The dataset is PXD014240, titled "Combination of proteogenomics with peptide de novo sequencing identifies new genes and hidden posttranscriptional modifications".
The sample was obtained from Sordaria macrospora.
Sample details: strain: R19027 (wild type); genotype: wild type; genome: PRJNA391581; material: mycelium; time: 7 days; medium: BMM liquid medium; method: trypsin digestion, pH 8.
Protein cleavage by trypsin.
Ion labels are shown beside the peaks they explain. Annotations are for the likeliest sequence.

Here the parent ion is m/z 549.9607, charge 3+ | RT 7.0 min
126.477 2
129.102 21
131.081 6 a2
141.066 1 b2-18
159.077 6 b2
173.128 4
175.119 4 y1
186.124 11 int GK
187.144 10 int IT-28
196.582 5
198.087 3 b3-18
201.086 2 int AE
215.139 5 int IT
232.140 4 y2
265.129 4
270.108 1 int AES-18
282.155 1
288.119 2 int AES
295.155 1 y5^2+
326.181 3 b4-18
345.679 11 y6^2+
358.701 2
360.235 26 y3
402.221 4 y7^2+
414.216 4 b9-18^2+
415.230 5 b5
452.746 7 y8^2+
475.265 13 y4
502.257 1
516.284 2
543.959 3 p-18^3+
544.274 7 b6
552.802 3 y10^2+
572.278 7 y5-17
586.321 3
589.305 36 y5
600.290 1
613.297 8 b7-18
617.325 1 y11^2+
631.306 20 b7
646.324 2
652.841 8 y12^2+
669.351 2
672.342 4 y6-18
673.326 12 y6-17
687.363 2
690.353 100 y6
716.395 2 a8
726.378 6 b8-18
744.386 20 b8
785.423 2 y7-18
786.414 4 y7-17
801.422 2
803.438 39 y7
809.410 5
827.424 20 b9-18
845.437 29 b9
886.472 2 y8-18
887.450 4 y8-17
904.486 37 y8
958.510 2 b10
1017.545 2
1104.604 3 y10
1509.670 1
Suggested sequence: GTGKAESITITNDKGR
Confidence: 99%
Close rivals: none
Modifications: none
Chemical formula: C67H118N22O26
Mass error: +0.9 ppm
Matched intensity: 89%
Backbone bonds with an ion: 13 of 15
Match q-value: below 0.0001
Source protein: Endoplasmic reticulum chaperone BiP (SMACR_06157, A0A8S8ZYZ2)
Taxon: Sordaria macrospora
Order not shown by the fragments: G1-T2, G3-K4